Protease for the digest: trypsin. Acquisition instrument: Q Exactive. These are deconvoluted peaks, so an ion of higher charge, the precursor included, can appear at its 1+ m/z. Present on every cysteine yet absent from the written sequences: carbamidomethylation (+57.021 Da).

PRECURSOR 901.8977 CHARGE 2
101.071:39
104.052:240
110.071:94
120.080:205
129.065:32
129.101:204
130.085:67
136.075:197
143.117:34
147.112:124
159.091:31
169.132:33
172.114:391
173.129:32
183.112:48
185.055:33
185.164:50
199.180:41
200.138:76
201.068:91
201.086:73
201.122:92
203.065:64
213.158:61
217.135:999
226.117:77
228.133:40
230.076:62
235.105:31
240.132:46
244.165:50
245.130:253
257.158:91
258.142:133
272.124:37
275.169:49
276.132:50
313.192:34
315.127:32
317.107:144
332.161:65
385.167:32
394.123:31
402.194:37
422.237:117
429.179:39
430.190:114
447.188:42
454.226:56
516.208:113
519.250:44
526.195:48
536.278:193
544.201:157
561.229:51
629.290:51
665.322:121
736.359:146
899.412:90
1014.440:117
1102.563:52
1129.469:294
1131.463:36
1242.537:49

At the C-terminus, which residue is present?
K, lysine.

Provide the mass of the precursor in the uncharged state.
It is 1801.781 Da, since (m/z − 1.00728) × 2 gives that value.

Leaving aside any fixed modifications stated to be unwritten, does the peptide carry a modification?
No, none to report.

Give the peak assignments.
147.11 (y1+ +K), 275.17 (y2+ +Q), 422.24 (y3+ +F), 536.28 (y4+ +N), 665.32 (y5+ +E), 736.36 (y6+ +A), 899.41 (y7+ +Y), 1014.44 (y8+ +D), 1129.47 (y9+ +D), 245.13 (b2+ +ML), 332.16 (b3+ +S), 447.19 (b4+ +D), 561.23 (b5+ +N), 129.10 (y1-H2O+), 130.09 (y1-NH3+), 257.16 (y2-H2O+), 258.14 (y2-NH3+), 519.25 (y4-NH3+), 429.18 (b4-H2O+), 544.20 (b5-NH3+), 217.14 (a2+), 173.13 (internal LS-CO), 183.11 (internal LS-H2O), 185.06 (internal SD-H2O), 200.14 (internal NI-CO), 201.09 (internal AE), 201.12 (internal LS), 203.07 (internal SD), 228.13 (internal NI), 230.08 (internal DN), 235.11 (internal YA), 276.13 (internal FQ), 315.13 (internal AEN), 317.11 (internal SDN), 394.12 (internal DDY), 430.19 (internal LSDN), 101.07 (imm. Q), 104.05 (imm. M), 120.08 (imm. F), 136.08 (imm. Y)

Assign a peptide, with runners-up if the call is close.
MLSDNIDDYAENFQK
Reliability: 99%
Competing matches: n/a

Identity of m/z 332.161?
The annotation at m/z 332.161 is b3+, which stands for the first 3 residues (MLS), charge 1+.

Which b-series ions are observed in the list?
b2, b3, b4 and b5.

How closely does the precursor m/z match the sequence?
Error -1.1 ppm vs. calculated m/z 901.8987.